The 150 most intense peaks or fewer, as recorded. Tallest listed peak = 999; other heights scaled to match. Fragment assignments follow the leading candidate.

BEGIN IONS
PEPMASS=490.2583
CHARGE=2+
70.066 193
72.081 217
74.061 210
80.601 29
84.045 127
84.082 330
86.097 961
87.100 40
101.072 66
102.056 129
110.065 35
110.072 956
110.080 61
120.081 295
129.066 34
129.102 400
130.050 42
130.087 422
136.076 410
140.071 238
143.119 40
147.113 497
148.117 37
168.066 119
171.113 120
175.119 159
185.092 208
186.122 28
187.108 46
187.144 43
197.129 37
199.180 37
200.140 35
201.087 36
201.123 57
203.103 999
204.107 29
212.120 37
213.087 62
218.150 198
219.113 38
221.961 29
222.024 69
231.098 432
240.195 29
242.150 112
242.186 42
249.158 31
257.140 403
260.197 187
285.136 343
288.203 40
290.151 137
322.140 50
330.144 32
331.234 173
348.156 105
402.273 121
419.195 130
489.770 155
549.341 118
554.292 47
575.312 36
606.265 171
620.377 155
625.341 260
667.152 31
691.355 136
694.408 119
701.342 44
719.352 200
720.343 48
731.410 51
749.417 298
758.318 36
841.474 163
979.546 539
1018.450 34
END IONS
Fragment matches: 147.113 y1 +K, 218.150 y2 +A, 331.234 y3 +L, 402.273 y4 +A, 549.341 y5 +F, 620.377 y6 +A, 749.417 y7 +E, 231.098 b2 +TE, 129.102 y1-H2O, 130.087 y1-NH3, 200.140 y2-H2O, 201.123 y2-NH3, 731.410 y7-H2O, 213.087 b2-H2O, 74.061 a1, 203.103 a2, 290.151 int(AFA), 330.144 int(EAF-H2O), 348.156 int(EAF), 419.195 int(EAFA), 84.045 imm E-H2O, 84.082 imm K-NH3, 86.097 imm L/I, 102.056 imm E, 120.081 imm F, 87.100 imm L/I isotope, 148.117 y1 isotope, 204.107 a2 isotope
Peptide matches:
1) TEEAFALAK: very strong, 99%
Modified residues: none | Calculated monoisotopic mass: 978.5022 Da | Explained intensity: 50% | Backbone bonds with an ion: 7 of 8 | Protein: NMDA receptor-regulated protein 1 (SMACR_03026, A0A8S8ZTY5) | Species: Sordaria macrospora | Observed mass: 978.502 Da

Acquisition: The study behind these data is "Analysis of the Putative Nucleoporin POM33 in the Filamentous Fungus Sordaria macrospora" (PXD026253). The sample originates from Sordaria macrospora. The study asks which proteins interact with the putative nucleoporin POM33 in Sordaria macrospora, and whether it anchors the STRIPAK complex. TagRFP-T pulldowns from a POM33-TagRFP-T complemented deletion strain were compared with a free TagRFP-T control strain, with three biological replicates in two independent experiments, followed by label-free quantification. Experimental condition: material: mycelium; medium: biomalt maize medium (BMM), liquid; time: 3 days growth; extract: anti-TagRFP-T pulldown, in-gel tryptic digest. Enzymatic digestion was performed using trypsin. Tandem mass spectra were obtained on Q Exactive HF. Processing: isotope clusters collapsed and converted to charge 1; other peaks left as measured.